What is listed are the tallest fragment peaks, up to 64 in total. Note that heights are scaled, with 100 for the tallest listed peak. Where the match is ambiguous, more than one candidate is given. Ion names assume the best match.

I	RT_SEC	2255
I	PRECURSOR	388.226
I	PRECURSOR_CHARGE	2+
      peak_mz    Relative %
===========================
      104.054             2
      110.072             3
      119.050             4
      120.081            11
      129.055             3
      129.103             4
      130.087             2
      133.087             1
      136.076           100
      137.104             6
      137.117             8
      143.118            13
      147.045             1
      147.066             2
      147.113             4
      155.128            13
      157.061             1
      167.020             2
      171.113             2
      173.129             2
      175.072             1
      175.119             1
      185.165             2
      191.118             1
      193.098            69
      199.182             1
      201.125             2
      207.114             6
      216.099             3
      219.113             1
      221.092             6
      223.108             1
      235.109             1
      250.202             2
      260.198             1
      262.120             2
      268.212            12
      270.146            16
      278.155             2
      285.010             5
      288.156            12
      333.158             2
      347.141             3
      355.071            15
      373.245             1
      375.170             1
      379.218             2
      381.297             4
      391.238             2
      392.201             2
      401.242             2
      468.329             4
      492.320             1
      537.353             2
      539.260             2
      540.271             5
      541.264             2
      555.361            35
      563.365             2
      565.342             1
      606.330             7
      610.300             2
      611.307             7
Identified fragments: 136.076: Y immonium; 137.117: y1-H2O; 155.128: y1; 157.061: internal SS-H2O; 173.129: internal SL-CO; 175.072: internal SS; 193.098: a2; 201.125: internal SL; 221.092: b2; 250.202: y2-H2O; 268.212: y2; 270.146: internal SSL-H2O; 288.156: internal SSL; 379.218: precursor-H2O++; 381.297: y3; 401.242: internal SSLL; 468.329: y4; 537.353: y5-H2O; 555.361: y5
Possible sequences:
1. GYSSLLK[+8.0142] 99%
Calculated mass: 774.4367 Da
Matched intensity: 67%
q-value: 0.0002
Protein match: Probable ATP-dependent RNA helicase DDX5 (DDX5, P17844)
Organism: Homo sapiens
Neutral mass: 774.437 Da

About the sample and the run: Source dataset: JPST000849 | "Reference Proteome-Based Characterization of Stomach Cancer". Organism(s): Homo sapiens. Experimental condition: strain: SNU-16; material: cells; health: stomach cancer; fraction: fraction 6. Protease used: trypsin. Spectra from Q Exactive, fragmentation method HCD.